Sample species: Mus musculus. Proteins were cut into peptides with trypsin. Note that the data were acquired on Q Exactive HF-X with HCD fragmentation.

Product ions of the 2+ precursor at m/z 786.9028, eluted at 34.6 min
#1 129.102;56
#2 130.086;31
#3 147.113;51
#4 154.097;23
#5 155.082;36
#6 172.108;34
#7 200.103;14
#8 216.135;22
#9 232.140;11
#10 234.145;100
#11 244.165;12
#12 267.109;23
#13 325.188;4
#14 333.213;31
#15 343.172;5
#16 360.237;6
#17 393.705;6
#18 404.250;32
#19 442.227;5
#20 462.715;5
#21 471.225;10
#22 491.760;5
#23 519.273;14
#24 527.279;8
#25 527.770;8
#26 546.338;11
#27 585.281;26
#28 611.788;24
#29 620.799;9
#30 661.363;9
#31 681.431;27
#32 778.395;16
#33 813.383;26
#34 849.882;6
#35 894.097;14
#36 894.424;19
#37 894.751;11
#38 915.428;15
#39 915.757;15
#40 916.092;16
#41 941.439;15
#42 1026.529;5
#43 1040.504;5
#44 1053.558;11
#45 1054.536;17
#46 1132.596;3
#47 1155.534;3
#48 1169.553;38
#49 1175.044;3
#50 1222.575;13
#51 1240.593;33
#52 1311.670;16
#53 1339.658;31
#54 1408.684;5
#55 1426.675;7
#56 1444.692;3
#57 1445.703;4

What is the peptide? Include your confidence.
GERLNQDQLDAVSK
Estimated confidence: very strong, 99%

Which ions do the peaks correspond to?
y(1)-18 129.102
y(1)-17 130.086
y(1) 147.113
y(2)-18 216.135
y(2) 234.145
y(3) 333.213
b(3) 343.172
y(4) 404.250
b(8)-17^2 462.715
b(8)^2 471.225
y(5) 519.273
b(9)^2 527.770
b(10)^2 585.281
b(11)-18^2 611.788
b(11)^2 620.799
parent-17^2 778.395
b(7) 813.383
b(8) 941.439
a(9) 1026.529
b(9) 1054.536
b(10) 1169.553
b(11)-18 1222.575
b(11) 1240.593
a(12) 1311.670
b(12) 1339.658
b(13)-18 1408.684

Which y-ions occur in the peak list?
y1, y2, y3, y4 and y5.

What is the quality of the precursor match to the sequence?
m/z calculated: 786.9025. Resulting error: +0.4 ppm.

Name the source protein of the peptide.
Caprin-1 (Caprin1, Q60865), residues 83 to 96.